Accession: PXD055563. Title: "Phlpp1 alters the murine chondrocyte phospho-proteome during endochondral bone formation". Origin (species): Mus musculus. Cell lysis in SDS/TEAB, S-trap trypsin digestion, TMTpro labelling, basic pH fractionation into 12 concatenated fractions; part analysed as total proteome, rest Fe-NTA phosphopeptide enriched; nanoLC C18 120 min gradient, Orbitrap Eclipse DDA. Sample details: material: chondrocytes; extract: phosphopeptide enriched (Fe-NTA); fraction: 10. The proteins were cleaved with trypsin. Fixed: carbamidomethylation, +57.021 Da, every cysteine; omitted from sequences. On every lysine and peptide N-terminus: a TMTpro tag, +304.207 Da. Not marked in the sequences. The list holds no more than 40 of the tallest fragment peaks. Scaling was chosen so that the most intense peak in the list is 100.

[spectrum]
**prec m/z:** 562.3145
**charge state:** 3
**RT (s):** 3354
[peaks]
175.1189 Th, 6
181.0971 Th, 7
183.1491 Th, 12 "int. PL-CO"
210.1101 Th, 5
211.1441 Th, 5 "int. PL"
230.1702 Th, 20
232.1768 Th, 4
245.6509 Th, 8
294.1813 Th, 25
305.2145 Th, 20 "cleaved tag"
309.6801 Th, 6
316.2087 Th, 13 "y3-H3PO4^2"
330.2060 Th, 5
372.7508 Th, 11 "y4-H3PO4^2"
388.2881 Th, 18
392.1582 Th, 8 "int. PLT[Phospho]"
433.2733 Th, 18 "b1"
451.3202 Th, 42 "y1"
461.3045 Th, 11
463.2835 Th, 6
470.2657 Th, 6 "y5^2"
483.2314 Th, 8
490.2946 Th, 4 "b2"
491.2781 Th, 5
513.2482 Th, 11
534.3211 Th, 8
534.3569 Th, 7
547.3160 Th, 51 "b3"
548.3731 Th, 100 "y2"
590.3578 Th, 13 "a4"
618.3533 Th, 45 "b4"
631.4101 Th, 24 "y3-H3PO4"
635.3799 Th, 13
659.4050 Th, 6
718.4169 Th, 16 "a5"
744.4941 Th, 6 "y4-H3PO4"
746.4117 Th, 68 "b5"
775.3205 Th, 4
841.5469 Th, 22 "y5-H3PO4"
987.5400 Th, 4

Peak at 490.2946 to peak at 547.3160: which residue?
A residue mass of 57.0215, that of glycine (G), matches the observed gap of 57.0214.

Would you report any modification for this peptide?
Yes, phosphorylation on T8.

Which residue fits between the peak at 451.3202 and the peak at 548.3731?
The interval measures 97.0529 and matches proline (P), residue mass 97.0528.

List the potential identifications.
QGGAQPLT[Phospho]PK
Posterior probability: 99%

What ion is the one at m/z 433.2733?
m/z 433.2733 corresponds to b1, i.e. the first residue (Q), charge 1+.